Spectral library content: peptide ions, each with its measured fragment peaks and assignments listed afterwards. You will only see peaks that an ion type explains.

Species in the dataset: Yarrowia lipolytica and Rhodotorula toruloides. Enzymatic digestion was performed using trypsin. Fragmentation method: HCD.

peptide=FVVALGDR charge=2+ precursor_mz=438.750
120.080 305 imm. F
143.118 24 internal VA-CO
171.113 30 internal VA
171.149 13 internal VV-CO
175.119 88 y1+
199.144 11 internal VV
219.149 630 a2+
247.144 285 b2+
315.682 17 y6++
330.140 21 y3-NH3+
346.212 47 b3+
347.167 102 y3+
417.249 18 b4+
429.747 11 precursor-H2O++
443.224 18 y4-NH3+
460.251 172 y4+
531.288 392 y5+
613.330 12 y6-NH3+
630.355 999 y6+
729.424 65 y7+
Reliability: high

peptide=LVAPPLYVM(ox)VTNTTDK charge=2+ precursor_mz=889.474
141.101 35 internal AP-CO
147.112 12 y1+
169.096 26 internal AP
185.164 52 a2+
213.159 84 b2+
262.138 17 y2+
284.196 28 b3+
308.197 15 internal PPL
363.187 12 y3+
464.235 11 y4+
471.259 14 internal PPLY
578.276 12 y5+
679.326 19 y6+
699.351 57 y12++
715.879 250 y13-CH4SO++
738.875 29 y13-H2O++
747.878 999 y13++
778.394 19 y7+
783.395 65 y14++
861.428 19 y8-CH4SO+
925.428 37 y8+
960.503 18 y9-CH4SO+
1024.496 49 y9+
1187.559 63 y10+
1300.644 23 y11+
1333.695 57 y12-CH4SO+
1397.696 138 y12+
1430.751 27 y13-CH4SO+
1494.747 81 y13+
1501.784 11 y14-CH4SO+
1565.786 26 y14+
Reliability: high

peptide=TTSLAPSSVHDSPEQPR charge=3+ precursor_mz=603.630
110.070 37 imm. H
158.092 49 y1-NH3+
173.127 56 internal SL-CO
175.107 134 a2+
175.121 57 y1+
185.092 69 b2-H2O+
201.123 52 internal SL
203.102 117 b2+
253.092 128 internal HD
272.123 145 b3-H2O+
385.207 46 b4-H2O+
483.224 138 y8++
576.272 53 y10++
597.623 46 precursor-H2O+++
619.790 70 y11++
623.277 49 internal PSSVHD
626.324 85 y5+
668.317 999 y12++
694.827 76 y13-H2O++
703.836 579 y13++
713.358 172 y6+
760.377 108 y14++
803.893 730 y15++
828.379 120 y7+
965.440 183 y8+
1335.622 118 y12+
Reliability: high

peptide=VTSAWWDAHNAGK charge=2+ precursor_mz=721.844
129.102 172 y1-H2O+
130.085 61 y1-NH3+
147.112 164 y1+
159.091 225 imm. W
173.127 154 a2+
183.111 126 b2-H2O+
201.122 241 b2+
204.133 114 y2+
258.147 114 y3-NH3+
270.143 265 b3-H2O+
275.169 92 y3+
341.180 204 b4-H2O+
345.157 112 internal SAW
389.213 141 y4+
526.272 211 y5+
542.751 175 y9++
578.268 136 y10++
597.308 278 y6+
621.783 294 y11++
672.309 308 y12++
712.334 434 y7+
898.417 999 y8+
1084.493 791 y9+
1155.533 260 y10+
1242.564 408 y11+
Reliability: high